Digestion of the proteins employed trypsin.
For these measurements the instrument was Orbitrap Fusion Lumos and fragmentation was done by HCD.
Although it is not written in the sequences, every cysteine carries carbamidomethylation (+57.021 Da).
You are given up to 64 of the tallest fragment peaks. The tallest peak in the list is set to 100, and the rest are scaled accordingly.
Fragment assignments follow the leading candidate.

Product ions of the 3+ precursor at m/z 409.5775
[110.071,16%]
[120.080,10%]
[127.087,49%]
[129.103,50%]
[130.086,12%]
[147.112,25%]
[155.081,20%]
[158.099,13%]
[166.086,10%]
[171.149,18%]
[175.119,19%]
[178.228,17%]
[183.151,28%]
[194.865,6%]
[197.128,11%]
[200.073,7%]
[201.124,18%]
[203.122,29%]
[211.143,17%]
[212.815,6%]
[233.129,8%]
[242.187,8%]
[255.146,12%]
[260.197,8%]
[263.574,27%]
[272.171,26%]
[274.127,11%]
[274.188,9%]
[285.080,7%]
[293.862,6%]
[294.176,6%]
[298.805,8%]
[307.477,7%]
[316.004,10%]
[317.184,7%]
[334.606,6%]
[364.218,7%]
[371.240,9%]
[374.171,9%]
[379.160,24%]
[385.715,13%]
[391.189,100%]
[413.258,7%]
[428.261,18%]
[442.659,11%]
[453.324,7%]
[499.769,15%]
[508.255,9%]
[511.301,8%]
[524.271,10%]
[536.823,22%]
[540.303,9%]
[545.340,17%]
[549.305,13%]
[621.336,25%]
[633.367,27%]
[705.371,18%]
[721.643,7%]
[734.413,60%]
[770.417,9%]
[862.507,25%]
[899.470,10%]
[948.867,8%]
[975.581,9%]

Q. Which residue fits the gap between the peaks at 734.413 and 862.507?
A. The spacing of 128.094 matches lysine (K), whose residue mass is 128.095.

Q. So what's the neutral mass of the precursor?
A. By the relation M = (m/z − 1.00728) × 3, M is 1225.711 Da.

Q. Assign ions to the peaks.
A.
147.112  y1 +K
524.271  y4 +TFE
734.413  y6 +PL
862.507  y7 +K
975.581  y8 +L
536.823  y9++ +P
155.081  b2 +GP
129.103  y1-H2O
130.086  y1-NH3
127.087  a2
120.080  imm. F

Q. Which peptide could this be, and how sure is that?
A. GPPLKPLTFEK, probability 0.99

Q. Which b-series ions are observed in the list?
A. b2.

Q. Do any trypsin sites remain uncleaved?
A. Missed sites: 0.

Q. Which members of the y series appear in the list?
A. y1, y4, y6, y7, y8 and y9.